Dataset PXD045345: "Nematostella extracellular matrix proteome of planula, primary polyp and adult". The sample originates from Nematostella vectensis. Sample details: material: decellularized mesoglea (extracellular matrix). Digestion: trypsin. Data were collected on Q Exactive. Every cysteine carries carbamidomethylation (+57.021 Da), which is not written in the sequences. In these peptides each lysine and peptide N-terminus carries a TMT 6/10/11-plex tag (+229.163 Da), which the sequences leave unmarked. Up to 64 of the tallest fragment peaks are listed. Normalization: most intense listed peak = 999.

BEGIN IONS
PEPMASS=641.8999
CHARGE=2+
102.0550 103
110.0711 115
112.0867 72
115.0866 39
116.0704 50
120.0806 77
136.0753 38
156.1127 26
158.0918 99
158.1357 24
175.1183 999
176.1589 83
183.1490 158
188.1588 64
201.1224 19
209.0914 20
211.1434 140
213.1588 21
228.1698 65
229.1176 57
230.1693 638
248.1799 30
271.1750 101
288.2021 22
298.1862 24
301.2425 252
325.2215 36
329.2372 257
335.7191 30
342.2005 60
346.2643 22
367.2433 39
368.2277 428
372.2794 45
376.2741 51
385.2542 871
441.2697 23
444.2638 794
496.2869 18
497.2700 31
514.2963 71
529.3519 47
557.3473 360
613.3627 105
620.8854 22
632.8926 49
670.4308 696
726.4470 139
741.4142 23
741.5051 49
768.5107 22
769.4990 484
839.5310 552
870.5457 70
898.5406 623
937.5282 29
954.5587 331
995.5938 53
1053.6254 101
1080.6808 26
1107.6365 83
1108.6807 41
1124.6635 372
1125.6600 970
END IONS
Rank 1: VDILVEPLR
Confidence: confident, 99%
Lower-ranked matches: nothing close
PTMs: only the fixed ones
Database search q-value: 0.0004
Fragment ions: 102.0550 is immonium E; 112.0867 is immonium R-NH3; 158.0918 is y1-NH3+; 175.1183 is y1+; 183.1490 is internal PL-CO; 201.1224 is internal DI-CO; 211.1434 is internal PL; 213.1588 is internal LV; 229.1176 is internal DI; 230.1693 is tag ion; 271.1750 is y2-NH3+; 288.2021 is y2+; 301.2425 is a1+; 329.2372 is b1+; 342.2005 is internal DIL; 367.2433 is y3-H2O+; 368.2277 is y3-NH3+; 385.2542 is y3+; 441.2697 is internal DILV; 444.2638 is b2+; 496.2869 is y4-H2O+; 497.2700 is y4-NH3+; 514.2963 is y4+; 529.3519 is a3+; 557.3473 is b3+; 613.3627 is y5+; 632.8926 is precursor-H2O++; 670.4308 is b4+; 726.4470 is y6+; 741.5051 is a5+; 769.4990 is b5+; 839.5310 is y7+; 870.5457 is a6+; 898.5406 is b6+; 937.5282 is y8-NH3+; 954.5587 is y8+; 995.5938 is b7+; 1080.6808 is a8+; 1108.6807 is b8+